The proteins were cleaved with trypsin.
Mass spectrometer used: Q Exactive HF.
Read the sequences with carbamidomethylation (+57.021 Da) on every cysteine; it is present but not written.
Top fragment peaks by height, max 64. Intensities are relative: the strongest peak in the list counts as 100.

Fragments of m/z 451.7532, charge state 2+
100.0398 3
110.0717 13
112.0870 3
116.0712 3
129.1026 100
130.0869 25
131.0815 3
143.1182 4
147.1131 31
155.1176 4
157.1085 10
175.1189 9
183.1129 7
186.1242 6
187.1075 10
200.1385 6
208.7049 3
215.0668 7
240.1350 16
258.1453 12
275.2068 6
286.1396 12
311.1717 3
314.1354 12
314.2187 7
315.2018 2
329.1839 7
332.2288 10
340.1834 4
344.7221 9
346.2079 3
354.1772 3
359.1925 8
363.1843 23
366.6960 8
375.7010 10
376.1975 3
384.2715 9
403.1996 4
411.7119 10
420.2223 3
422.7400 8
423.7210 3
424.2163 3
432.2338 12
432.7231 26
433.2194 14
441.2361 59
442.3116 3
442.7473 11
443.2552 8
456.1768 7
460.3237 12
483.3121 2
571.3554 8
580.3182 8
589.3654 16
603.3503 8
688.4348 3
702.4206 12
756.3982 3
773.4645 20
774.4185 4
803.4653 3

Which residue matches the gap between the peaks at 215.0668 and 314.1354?
Taking the difference yields 99.0686, in agreement with valine (V), residue mass 99.0684.

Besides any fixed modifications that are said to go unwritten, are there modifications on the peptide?
Yes, specifically acetylation on the N-terminus.

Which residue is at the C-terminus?
Residue: lysine (K).

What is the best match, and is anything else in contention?
[Acetyl]-GDVEKGKK (prob. 99%)

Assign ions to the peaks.
100.0398 b1+ | 129.1026 y1-H2O+ | 130.0869 y1-NH3+ | 147.1131 y1+ | 215.0668 b2+ | 275.2068 y2+ | 286.1396 b5++ | 314.1354 b3+ | 314.2187 y3-H2O+ | 315.2018 y3-NH3+ | 332.2288 y3+ | 344.7221 y6++ | 442.3116 y4-H2O+ | 442.7473 precursor-H2O++ | 460.3237 y4+ | 571.3554 y5-H2O+ | 589.3654 y5+ | 688.4348 y6+ | 756.3982 b7+ | 803.4653 y7+

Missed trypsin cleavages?
2 left uncut: after K5 and K7.

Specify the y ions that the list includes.
y1, y2, y3, y4, y5, y6 and y7.

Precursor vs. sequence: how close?
By calculation the m/z is 451.7507, which means an error of +5.5 ppm.